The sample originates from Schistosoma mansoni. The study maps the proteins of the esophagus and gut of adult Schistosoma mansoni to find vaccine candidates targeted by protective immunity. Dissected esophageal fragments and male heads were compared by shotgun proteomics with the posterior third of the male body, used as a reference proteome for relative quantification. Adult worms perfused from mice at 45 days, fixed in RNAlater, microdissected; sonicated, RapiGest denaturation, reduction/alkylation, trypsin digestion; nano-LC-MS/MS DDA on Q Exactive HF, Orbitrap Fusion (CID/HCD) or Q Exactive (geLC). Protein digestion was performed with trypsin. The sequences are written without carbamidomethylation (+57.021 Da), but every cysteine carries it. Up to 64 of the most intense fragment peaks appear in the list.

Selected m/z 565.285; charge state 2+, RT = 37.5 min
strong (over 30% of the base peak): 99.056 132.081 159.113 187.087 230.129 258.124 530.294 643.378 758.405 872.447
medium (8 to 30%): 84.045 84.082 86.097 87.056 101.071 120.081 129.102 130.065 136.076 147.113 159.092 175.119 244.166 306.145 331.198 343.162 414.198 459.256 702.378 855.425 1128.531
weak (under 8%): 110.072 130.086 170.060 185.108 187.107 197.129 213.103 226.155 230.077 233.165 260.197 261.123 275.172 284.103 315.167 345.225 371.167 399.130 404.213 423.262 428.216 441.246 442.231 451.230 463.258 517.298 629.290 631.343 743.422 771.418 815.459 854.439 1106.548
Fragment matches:
y(1) +K	147.11
y(2) +P	244.17
y(3) +S	331.20
y(4) +Q	459.26
y(5) +A	530.29
y(6) +L	643.38
y(7) +D	758.41
y(8) +N	872.45
b(2) +AW	258.12
y(1)-18	129.10
y(1)-17	130.09
y(2)-18	226.16
y(4)-18	441.25
y(4)-17	442.23
y(8)-18	854.44
y(8)-17	855.43
y(8)-17(2+)	428.22
a(2)	230.13
int(ND)	230.08
int(NDL)	343.16
int(NDLA)	414.20
imm Q-17	84.05
imm K-17	84.08
imm L/I	86.10
imm N	87.06
imm Q	101.07
imm W	159.09
Call: AWNDLAQSPK
Assignment confidence: 99%
Modifications: none
Elemental formula: C50H76N14O16
Calculated mass: 1128.5564 Da
Share of listed intensity explained: 58%
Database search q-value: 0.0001
Neutral mass: 1128.555 Da
Order not fixed by the main ion series: A1-W2
Likely co-fragmented peptide: SVQLANIEAGK (2+, m/z 565.32): b(2) 187.11, y(3) 275.17, b(3) 315.17, y(4) 404.21, y(5) 517.30, y(6) 631.34, y(7) 702.38, y(8) 815.46